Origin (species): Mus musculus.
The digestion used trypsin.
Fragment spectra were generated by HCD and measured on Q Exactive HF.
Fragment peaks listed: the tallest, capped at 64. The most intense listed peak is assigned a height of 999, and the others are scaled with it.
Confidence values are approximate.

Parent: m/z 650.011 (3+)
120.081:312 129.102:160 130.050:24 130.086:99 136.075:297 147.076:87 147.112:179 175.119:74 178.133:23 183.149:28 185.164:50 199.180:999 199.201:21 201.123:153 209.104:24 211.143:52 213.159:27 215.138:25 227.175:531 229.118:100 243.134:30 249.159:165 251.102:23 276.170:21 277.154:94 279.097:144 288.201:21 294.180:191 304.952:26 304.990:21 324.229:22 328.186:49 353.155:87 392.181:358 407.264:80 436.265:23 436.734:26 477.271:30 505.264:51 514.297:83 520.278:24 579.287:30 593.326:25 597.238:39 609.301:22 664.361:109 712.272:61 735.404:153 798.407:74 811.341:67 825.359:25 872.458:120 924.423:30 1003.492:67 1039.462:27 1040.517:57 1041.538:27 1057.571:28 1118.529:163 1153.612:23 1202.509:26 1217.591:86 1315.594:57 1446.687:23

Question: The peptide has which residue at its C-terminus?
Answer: Lysine (K).

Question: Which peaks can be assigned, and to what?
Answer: 199.18: a2 | 227.18: b2 | 392.18: int IYD | 120.08: imm. F | 136.08: imm. Y | 294.18: y2 | 147.11: y1 | 1118.53: y10 | 129.10: y1-H2O | 735.40: y7 | 201.12: int DI-CO | 279.10: int YD | 872.46: y8 | 664.36: y6 | 229.12: int DI | 130.09: y1-NH3 | 277.15: y2-NH3 | 1217.59: y11 | 407.26: y3 | 1003.49: y9 | 505.26: y4-NH3 | 185.16: int IV-CO | 328.19: int DIV | 213.16: int IV | 436.73: y8++ | 593.33: y5 | 209.10: int HA | 251.10: int YD-CO | 609.30: y11++ | 276.17: y2-H2O

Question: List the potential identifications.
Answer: LIIYDIVDMHAAADIFK
Est. probability: 0.99

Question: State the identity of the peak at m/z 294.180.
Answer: m/z: 294.180 | Ion: y2 | Description: the last 2 residues (FK), charge 1+

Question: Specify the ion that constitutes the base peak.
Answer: The ion a2 gives the peak at m/z 199.180; it corresponds to the first 2 residues (LI), charge 1+, minus CO.

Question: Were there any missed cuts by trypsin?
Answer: No missed cleavages.

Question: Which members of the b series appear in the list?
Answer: b2.